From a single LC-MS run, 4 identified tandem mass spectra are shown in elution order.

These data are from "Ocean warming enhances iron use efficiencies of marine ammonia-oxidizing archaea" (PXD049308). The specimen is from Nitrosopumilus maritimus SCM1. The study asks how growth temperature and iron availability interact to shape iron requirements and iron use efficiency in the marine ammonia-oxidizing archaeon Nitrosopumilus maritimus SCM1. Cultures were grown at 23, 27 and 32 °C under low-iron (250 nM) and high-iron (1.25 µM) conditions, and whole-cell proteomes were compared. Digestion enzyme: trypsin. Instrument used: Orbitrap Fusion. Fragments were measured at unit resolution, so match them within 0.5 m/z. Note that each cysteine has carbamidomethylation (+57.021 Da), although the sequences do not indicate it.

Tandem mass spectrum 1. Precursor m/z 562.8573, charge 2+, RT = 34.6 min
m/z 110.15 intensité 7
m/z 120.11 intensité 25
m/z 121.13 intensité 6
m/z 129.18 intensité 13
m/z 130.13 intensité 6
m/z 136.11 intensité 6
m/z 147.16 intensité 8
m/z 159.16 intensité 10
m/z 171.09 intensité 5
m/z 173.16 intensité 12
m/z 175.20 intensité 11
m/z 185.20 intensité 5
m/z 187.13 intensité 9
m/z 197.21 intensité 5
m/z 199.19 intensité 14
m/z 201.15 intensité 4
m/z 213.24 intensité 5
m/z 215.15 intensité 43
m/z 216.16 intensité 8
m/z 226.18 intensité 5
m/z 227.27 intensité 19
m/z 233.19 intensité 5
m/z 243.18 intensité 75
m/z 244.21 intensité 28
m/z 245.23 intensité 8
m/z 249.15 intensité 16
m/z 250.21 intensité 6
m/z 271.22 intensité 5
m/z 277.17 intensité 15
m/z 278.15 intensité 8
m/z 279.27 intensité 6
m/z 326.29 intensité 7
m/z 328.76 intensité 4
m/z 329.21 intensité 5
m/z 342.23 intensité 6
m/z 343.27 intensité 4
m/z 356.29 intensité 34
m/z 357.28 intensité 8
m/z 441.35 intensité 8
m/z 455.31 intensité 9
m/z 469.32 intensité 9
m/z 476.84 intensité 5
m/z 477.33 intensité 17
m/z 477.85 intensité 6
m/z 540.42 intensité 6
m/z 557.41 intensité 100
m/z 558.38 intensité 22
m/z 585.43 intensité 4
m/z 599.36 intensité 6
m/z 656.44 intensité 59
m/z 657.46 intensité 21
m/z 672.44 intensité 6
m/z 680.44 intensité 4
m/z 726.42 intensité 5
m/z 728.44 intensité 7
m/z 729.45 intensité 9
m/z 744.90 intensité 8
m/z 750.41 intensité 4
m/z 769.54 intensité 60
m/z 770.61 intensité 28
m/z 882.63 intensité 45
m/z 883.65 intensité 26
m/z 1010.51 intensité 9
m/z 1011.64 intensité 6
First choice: LEIIVPSVVR (confidence 0.99)
Mass error: +3.2 ppm
Annotation:
m/z 110.15 intensité 7 unassigned
m/z 120.11 intensité 25 unassigned
m/z 121.13 intensité 6 unassigned
m/z 129.18 intensité 13 unassigned
m/z 130.13 intensité 6 unassigned
m/z 136.11 intensité 6 unassigned
m/z 147.16 intensité 8 unassigned
m/z 159.16 intensité 10 unassigned
m/z 171.09 intensité 5 unassigned
m/z 173.16 intensité 12 unassigned
m/z 175.20 intensité 11 y1
m/z 185.20 intensité 5 unassigned
m/z 187.13 intensité 9 unassigned
m/z 197.21 intensité 5 unassigned
m/z 199.19 intensité 14 unassigned
m/z 201.15 intensité 4 unassigned
m/z 213.24 intensité 5 unassigned
m/z 215.15 intensité 43 a2
m/z 216.16 intensité 8 unassigned
m/z 226.18 intensité 5 b2-NH3
m/z 227.27 intensité 19 unassigned
m/z 233.19 intensité 5 unassigned
m/z 243.18 intensité 75 b2
m/z 244.21 intensité 28 unassigned
m/z 245.23 intensité 8 unassigned
m/z 249.15 intensité 16 unassigned
m/z 250.21 intensité 6 unassigned
m/z 271.22 intensité 5 unassigned
m/z 277.17 intensité 15 unassigned
m/z 278.15 intensité 8 unassigned
m/z 279.27 intensité 6 unassigned
m/z 326.29 intensité 7 unassigned
m/z 328.76 intensité 4 y6++
m/z 329.21 intensité 5 unassigned
m/z 342.23 intensité 6 unassigned
m/z 343.27 intensité 4 unassigned
m/z 356.29 intensité 34 b3
m/z 357.28 intensité 8 b3 M+1
m/z 441.35 intensité 8 a4
m/z 455.31 intensité 9 unassigned
m/z 469.32 intensité 9 b4
m/z 476.84 intensité 5 unassigned
m/z 477.33 intensité 17 unassigned
m/z 477.85 intensité 6 unassigned
m/z 540.42 intensité 6 unassigned
m/z 557.41 intensité 100 y5
m/z 558.38 intensité 22 y5 M+1
m/z 585.43 intensité 4 unassigned
m/z 599.36 intensité 6 unassigned
m/z 656.44 intensité 59 y6
m/z 657.46 intensité 21 y6 M+1
m/z 672.44 intensité 6 unassigned
m/z 680.44 intensité 4 unassigned
m/z 726.42 intensité 5 unassigned
m/z 728.44 intensité 7 unassigned
m/z 729.45 intensité 9 unassigned
m/z 744.90 intensité 8 unassigned
m/z 750.41 intensité 4 unassigned
m/z 769.54 intensité 60 y7
m/z 770.61 intensité 28 y7 M+1
m/z 882.63 intensité 45 y8
m/z 883.65 intensité 26 y8 M+1
m/z 1010.51 intensité 9 unassigned
m/z 1011.64 intensité 6 unassigned

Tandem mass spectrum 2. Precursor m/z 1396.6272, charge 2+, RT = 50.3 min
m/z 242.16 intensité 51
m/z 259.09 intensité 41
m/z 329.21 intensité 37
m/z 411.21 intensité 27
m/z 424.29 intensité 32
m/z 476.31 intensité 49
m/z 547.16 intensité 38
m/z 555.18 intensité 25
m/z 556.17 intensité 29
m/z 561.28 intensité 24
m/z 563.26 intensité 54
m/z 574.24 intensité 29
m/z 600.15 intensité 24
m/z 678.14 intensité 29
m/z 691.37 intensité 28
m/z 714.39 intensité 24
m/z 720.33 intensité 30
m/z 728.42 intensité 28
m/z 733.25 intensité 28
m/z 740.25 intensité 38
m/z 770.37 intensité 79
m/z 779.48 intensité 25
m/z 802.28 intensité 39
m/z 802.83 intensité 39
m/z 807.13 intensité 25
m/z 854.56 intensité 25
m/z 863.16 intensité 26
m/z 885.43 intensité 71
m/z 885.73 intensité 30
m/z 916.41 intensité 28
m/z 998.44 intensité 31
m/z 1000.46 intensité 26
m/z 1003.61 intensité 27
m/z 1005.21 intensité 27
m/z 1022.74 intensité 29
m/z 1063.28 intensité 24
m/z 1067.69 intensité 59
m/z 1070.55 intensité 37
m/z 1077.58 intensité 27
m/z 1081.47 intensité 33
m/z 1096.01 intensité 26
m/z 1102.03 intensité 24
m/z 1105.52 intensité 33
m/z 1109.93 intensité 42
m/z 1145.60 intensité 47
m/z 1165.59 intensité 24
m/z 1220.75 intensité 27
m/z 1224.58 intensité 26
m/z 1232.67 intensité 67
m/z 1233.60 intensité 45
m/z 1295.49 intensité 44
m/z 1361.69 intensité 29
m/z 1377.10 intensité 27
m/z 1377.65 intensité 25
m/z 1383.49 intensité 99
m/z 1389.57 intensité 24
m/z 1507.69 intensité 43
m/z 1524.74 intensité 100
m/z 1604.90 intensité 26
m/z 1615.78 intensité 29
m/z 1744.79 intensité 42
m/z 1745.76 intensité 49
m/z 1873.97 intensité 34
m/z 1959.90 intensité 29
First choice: LQSLFDESQGYYESFLDTNNMYK (confidence 0.99)
Mass error: +2.7 ppm
Annotation:
m/z 242.16 intensité 51 b2
m/z 259.09 intensité 41 unassigned
m/z 329.21 intensité 37 b3
m/z 411.21 intensité 27 unassigned
m/z 424.29 intensité 32 b4-H2O
m/z 476.31 intensité 49 unassigned
m/z 547.16 intensité 38 unassigned
m/z 555.18 intensité 25 y4
m/z 556.17 intensité 29 unassigned
m/z 561.28 intensité 24 a5
m/z 563.26 intensité 54 unassigned
m/z 574.24 intensité 29 unassigned
m/z 600.15 intensité 24 unassigned
m/z 678.14 intensité 29 unassigned
m/z 691.37 intensité 28 unassigned
m/z 714.39 intensité 24 unassigned
m/z 720.33 intensité 30 unassigned
m/z 728.42 intensité 28 unassigned
m/z 733.25 intensité 28 unassigned
m/z 740.25 intensité 38 unassigned
m/z 770.37 intensité 79 y6
m/z 779.48 intensité 25 unassigned
m/z 802.28 intensité 39 unassigned
m/z 802.83 intensité 39 unassigned
m/z 807.13 intensité 25 unassigned
m/z 854.56 intensité 25 unassigned
m/z 863.16 intensité 26 unassigned
m/z 885.43 intensité 71 y7
m/z 885.73 intensité 30 unassigned
m/z 916.41 intensité 28 unassigned
m/z 998.44 intensité 31 y8
m/z 1000.46 intensité 26 unassigned
m/z 1003.61 intensité 27 unassigned
m/z 1005.21 intensité 27 unassigned
m/z 1022.74 intensité 29 unassigned
m/z 1063.28 intensité 24 unassigned
m/z 1067.69 intensité 59 unassigned
m/z 1070.55 intensité 37 unassigned
m/z 1077.58 intensité 27 a10
m/z 1081.47 intensité 33 unassigned
m/z 1096.01 intensité 26 unassigned
m/z 1102.03 intensité 24 unassigned
m/z 1105.52 intensité 33 b10
m/z 1109.93 intensité 42 unassigned
m/z 1145.60 intensité 47 y9
m/z 1165.59 intensité 24 unassigned
m/z 1220.75 intensité 27 unassigned
m/z 1224.58 intensité 26 unassigned
m/z 1232.67 intensité 67 y10
m/z 1233.60 intensité 45 y10 M+1
m/z 1295.49 intensité 44 unassigned
m/z 1361.69 intensité 29 y11
m/z 1377.10 intensité 27 unassigned
m/z 1377.65 intensité 25 unassigned
m/z 1383.49 intensité 99 unassigned
m/z 1389.57 intensité 24 unassigned
m/z 1507.69 intensité 43 y12-NH3
m/z 1524.74 intensité 100 y12
m/z 1604.90 intensité 26 unassigned
m/z 1615.78 intensité 29 unassigned
m/z 1744.79 intensité 42 y14
m/z 1745.76 intensité 49 y14 M+1
m/z 1873.97 intensité 34 unassigned
m/z 1959.90 intensité 29 y16

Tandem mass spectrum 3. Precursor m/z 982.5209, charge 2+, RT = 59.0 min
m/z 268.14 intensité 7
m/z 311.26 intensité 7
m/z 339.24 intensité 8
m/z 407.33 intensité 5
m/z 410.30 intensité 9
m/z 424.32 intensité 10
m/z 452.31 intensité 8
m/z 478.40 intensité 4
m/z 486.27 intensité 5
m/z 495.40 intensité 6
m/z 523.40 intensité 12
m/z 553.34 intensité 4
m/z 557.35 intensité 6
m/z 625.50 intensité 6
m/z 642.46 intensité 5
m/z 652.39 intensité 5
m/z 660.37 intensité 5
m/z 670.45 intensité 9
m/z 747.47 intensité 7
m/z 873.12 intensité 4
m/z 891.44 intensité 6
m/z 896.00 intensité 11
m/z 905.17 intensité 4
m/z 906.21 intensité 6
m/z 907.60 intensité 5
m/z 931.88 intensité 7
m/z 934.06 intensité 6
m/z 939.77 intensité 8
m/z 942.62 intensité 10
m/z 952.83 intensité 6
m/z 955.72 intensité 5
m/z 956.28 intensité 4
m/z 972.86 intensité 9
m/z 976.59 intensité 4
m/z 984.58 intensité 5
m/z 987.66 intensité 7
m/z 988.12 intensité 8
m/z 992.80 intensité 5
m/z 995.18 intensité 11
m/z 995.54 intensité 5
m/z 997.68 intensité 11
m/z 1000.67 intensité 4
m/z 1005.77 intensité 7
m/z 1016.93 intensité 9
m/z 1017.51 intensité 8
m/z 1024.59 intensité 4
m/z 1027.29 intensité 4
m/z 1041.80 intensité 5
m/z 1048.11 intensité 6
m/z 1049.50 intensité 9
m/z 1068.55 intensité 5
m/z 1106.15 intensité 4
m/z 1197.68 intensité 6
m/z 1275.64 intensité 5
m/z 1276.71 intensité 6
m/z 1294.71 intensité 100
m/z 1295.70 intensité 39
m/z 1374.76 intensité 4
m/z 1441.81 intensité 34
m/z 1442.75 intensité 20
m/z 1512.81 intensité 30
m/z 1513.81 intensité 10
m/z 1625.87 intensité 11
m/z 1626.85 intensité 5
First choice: GPLALAFPSLMELATYNR (confidence 0.95)
Mass error: +1.8 ppm
Annotation:
m/z 268.14 intensité 7 b3
m/z 311.26 intensité 7 a4
m/z 339.24 intensité 8 b4
m/z 407.33 intensité 5 unassigned
m/z 410.30 intensité 9 unassigned
m/z 424.32 intensité 10 a5
m/z 452.31 intensité 8 unassigned
m/z 478.40 intensité 4 unassigned
m/z 486.27 intensité 5 unassigned
m/z 495.40 intensité 6 a6
m/z 523.40 intensité 12 b6
m/z 553.34 intensité 4 y4
m/z 557.35 intensité 6 unassigned
m/z 625.50 intensité 6 unassigned
m/z 642.46 intensité 5 a7
m/z 652.39 intensité 5 b7-H2O
m/z 660.37 intensité 5 unassigned
m/z 670.45 intensité 9 b7
m/z 747.47 intensité 7 unassigned
m/z 873.12 intensité 4 unassigned
m/z 891.44 intensité 6 unassigned
m/z 896.00 intensité 11 unassigned
m/z 905.17 intensité 4 unassigned
m/z 906.21 intensité 6 unassigned
m/z 907.60 intensité 5 unassigned
m/z 931.88 intensité 7 unassigned
m/z 934.06 intensité 6 unassigned
m/z 939.77 intensité 8 unassigned
m/z 942.62 intensité 10 unassigned
m/z 952.83 intensité 6 unassigned
m/z 955.72 intensité 5 unassigned
m/z 956.28 intensité 4 unassigned
m/z 972.86 intensité 9 unassigned
m/z 976.59 intensité 4 unassigned
m/z 984.58 intensité 5 unassigned
m/z 987.66 intensité 7 unassigned
m/z 988.12 intensité 8 unassigned
m/z 992.80 intensité 5 unassigned
m/z 995.18 intensité 11 unassigned
m/z 995.54 intensité 5 unassigned
m/z 997.68 intensité 11 y8
m/z 1000.67 intensité 4 unassigned
m/z 1005.77 intensité 7 unassigned
m/z 1016.93 intensité 9 unassigned
m/z 1017.51 intensité 8 unassigned
m/z 1024.59 intensité 4 unassigned
m/z 1027.29 intensité 4 unassigned
m/z 1041.80 intensité 5 unassigned
m/z 1048.11 intensité 6 unassigned
m/z 1049.50 intensité 9 unassigned
m/z 1068.55 intensité 5 unassigned
m/z 1106.15 intensité 4 unassigned
m/z 1197.68 intensité 6 y10
m/z 1275.64 intensité 5 unassigned
m/z 1276.71 intensité 6 y11-H2O
m/z 1294.71 intensité 100 y11
m/z 1295.70 intensité 39 y11 M+1
m/z 1374.76 intensité 4 unassigned
m/z 1441.81 intensité 34 y12
m/z 1442.75 intensité 20 y12 M+1
m/z 1512.81 intensité 30 y13
m/z 1513.81 intensité 10 y13 M+1
m/z 1625.87 intensité 11 y14
m/z 1626.85 intensité 5 y14 M+1

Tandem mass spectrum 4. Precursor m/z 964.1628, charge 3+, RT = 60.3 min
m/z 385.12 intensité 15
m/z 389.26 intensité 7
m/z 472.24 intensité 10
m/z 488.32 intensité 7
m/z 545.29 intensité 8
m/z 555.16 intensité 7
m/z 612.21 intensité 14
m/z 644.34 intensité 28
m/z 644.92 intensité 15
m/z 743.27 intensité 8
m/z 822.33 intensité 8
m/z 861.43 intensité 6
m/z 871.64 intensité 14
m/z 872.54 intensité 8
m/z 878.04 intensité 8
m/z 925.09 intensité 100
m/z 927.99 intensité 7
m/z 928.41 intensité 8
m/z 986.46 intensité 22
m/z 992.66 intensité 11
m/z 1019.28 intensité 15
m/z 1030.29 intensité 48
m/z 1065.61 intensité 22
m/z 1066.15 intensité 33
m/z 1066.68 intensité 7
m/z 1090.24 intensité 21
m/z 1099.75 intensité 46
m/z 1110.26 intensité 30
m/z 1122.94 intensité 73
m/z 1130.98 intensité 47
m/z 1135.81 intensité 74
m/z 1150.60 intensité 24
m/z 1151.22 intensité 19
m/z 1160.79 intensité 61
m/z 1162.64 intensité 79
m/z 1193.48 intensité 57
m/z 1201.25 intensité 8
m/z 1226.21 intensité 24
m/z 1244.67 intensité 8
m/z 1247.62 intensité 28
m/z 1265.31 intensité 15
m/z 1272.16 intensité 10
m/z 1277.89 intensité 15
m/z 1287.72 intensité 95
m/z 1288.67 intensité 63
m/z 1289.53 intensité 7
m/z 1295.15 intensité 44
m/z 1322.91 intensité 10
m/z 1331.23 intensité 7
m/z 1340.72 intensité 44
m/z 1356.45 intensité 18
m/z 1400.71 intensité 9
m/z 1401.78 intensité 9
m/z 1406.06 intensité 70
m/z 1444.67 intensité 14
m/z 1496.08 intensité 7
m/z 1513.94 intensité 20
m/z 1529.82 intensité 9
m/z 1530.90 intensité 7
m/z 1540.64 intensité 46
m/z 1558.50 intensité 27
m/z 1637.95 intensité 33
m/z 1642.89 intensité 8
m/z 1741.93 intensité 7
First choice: ETGDSTGIFQIVIEIPESLSNDKLER (confidence 0.90)
Mass error: +2.0 ppm
Annotation:
m/z 385.12 intensité 15 b4-H2O
m/z 389.26 intensité 7 unassigned
m/z 472.24 intensité 10 b5-H2O
m/z 488.32 intensité 7 unassigned
m/z 545.29 intensité 8 y4
m/z 555.16 intensité 7 unassigned
m/z 612.21 intensité 14 unassigned
m/z 644.34 intensité 28 y11++
m/z 644.92 intensité 15 unassigned
m/z 743.27 intensité 8 b8-H2O
m/z 822.33 intensité 8 y14++
m/z 861.43 intensité 6 y7
m/z 871.64 intensité 14 y15++
m/z 872.54 intensité 8 unassigned
m/z 878.04 intensité 8 unassigned
m/z 925.09 intensité 100 unassigned
m/z 927.99 intensité 7 unassigned
m/z 928.41 intensité 8 y16++
m/z 986.46 intensité 22 unassigned
m/z 992.66 intensité 11 unassigned
m/z 1019.28 intensité 15 b10-NH3
m/z 1030.29 intensité 48 unassigned
m/z 1065.61 intensité 22 y18++
m/z 1066.15 intensité 33 unassigned
m/z 1066.68 intensité 7 unassigned
m/z 1090.24 intensité 21 unassigned
m/z 1099.75 intensité 46 unassigned
m/z 1110.26 intensité 30 unassigned
m/z 1122.94 intensité 73 unassigned
m/z 1130.98 intensité 47 unassigned
m/z 1135.81 intensité 74 unassigned
m/z 1150.60 intensité 24 y20++
m/z 1151.22 intensité 19 unassigned
m/z 1160.79 intensité 61 unassigned
m/z 1162.64 intensité 79 unassigned
m/z 1193.48 intensité 57 unassigned
m/z 1201.25 intensité 8 y21++
m/z 1226.21 intensité 24 unassigned
m/z 1244.67 intensité 8 y22++
m/z 1247.62 intensité 28 unassigned
m/z 1265.31 intensité 15 unassigned
m/z 1272.16 intensité 10 unassigned
m/z 1277.89 intensité 15 unassigned
m/z 1287.72 intensité 95 y11
m/z 1288.67 intensité 63 y11 M+1
m/z 1289.53 intensité 7 unassigned
m/z 1295.15 intensité 44 unassigned
m/z 1322.91 intensité 10 unassigned
m/z 1331.23 intensité 7 unassigned
m/z 1340.72 intensité 44 unassigned
m/z 1356.45 intensité 18 unassigned
m/z 1400.71 intensité 9 y12
m/z 1401.78 intensité 9 y12 M+1
m/z 1406.06 intensité 70 unassigned
m/z 1444.67 intensité 14 unassigned
m/z 1496.08 intensité 7 unassigned
m/z 1513.94 intensité 20 unassigned
m/z 1529.82 intensité 9 y13
m/z 1530.90 intensité 7 y13 M+1
m/z 1540.64 intensité 46 unassigned
m/z 1558.50 intensité 27 unassigned
m/z 1637.95 intensité 33 unassigned
m/z 1642.89 intensité 8 y14
m/z 1741.93 intensité 7 y15